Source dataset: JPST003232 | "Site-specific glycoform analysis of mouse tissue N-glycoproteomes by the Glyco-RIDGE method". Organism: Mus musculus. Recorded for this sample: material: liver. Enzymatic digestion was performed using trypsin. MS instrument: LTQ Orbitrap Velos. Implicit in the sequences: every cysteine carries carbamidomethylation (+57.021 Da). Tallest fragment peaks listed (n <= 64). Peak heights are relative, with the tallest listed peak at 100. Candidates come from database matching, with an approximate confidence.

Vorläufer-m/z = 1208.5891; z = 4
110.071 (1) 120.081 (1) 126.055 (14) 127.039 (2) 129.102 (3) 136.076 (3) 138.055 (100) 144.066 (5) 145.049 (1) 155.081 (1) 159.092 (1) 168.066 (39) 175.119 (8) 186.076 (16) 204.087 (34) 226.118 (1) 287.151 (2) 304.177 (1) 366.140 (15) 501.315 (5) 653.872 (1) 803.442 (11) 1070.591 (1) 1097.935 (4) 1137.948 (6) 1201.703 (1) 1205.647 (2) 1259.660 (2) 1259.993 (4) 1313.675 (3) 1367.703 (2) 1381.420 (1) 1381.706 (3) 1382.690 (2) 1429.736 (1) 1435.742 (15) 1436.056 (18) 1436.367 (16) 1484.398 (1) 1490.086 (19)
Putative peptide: FRVVSVDISFRPLN[Glycan:HexNAc4Hex5]ETFPVVYIETPKR [fairly high, 90%]
Modifications: an N-glycan of composition HexNAc4Hex5 on N14; Molecular formula: C212H336N42O85; Monoisotopic mass: 4830.3261 Da; Precursor error: +0.3 ppm; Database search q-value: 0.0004; Protein: Pregnancy zone protein (Pzp, Q61838); Protein's organism: Mus musculus; Neutral mass: 4830.327 Da
Labelled peaks:
| m/z | ion |
|---|---|
| 175.12 | y1 |
| 501.32 | y4 |
| 1201.70 | y10 |
| 304.18 | b2 |
| 803.44 | b7 |
| 653.87 | b11^2+ |
| 287.15 | b2-NH3 |
| 138.06 | HexNAc fragment |
| 144.07 | HexNAc fragment |
| 168.07 | HexNAc-2H2O |
| 186.08 | HexNAc-H2O |
| 204.09 | HexNAc |
| 366.14 | HexHexNAc |
| 1137.95 | Y1^3+ |
| 1205.65 | Y2^3+ |
| 1259.66 | Y3^3+ |
| 1313.68 | Y4^3+ |
| 1367.70 | Y5^3+ |
| 120.08 | imm(F) |
| 136.08 | imm(Y) |
| 1259.99 | Y3^3+ 13C |